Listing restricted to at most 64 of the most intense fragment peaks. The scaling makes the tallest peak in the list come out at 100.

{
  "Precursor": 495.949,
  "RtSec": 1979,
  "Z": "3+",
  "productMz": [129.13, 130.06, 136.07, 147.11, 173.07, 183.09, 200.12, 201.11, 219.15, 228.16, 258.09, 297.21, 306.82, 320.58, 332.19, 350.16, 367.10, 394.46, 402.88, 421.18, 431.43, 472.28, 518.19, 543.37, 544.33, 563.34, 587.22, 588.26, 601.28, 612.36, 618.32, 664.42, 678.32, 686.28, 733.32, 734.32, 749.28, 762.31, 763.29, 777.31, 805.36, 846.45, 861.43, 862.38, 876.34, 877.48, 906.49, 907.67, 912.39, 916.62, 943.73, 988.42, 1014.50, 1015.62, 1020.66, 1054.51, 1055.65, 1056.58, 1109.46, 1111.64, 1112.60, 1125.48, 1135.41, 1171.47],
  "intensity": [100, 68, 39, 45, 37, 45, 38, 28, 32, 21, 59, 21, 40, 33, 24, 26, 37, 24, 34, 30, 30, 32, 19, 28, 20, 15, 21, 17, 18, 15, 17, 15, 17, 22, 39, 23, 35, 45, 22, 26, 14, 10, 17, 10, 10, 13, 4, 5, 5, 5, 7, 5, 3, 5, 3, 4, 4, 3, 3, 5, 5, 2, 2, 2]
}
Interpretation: FVKPAPIDQELTK
Confidence: 0.99
Lower-ranked matches: none
Modified residues: none
Bond coverage: 8 of 12
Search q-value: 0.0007
Source protein: Serine--tRNA ligase, cytoplasmic (sars1.S, A0A1L8H748)
Position in protein: 469-481
Stretches of unproven order: F1-K3, Q9-E10, L11-T12
Assignments: 129.13 (y1-18), 147.11 (y1), 733.32 (y6), 367.10 (y6^2+), 320.58 (b6^2+), 472.28 (b4 or y8^2+), 219.15 (a2), 543.37 (b5), 734.32 (y6 M+1), 601.28 (y5-17), 618.32 (y5), 563.34 (b10^2+), 846.45 (y7), 943.73 (y8), 1111.64 (y10), 1014.50 (y9), 1125.48 (b10)

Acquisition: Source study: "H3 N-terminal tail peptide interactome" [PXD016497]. The sample under study is from Xenopus laevis. Experimental condition: material: egg extract; extract: biotinylated H3.3 N-terminal tail peptide pull-down, streptavidin beads. Enzyme: trypsin. Instrument: Orbitrap Fusion; fragmentation: HCD. Fragments were measured at unit resolution, so match them within 0.5 m/z.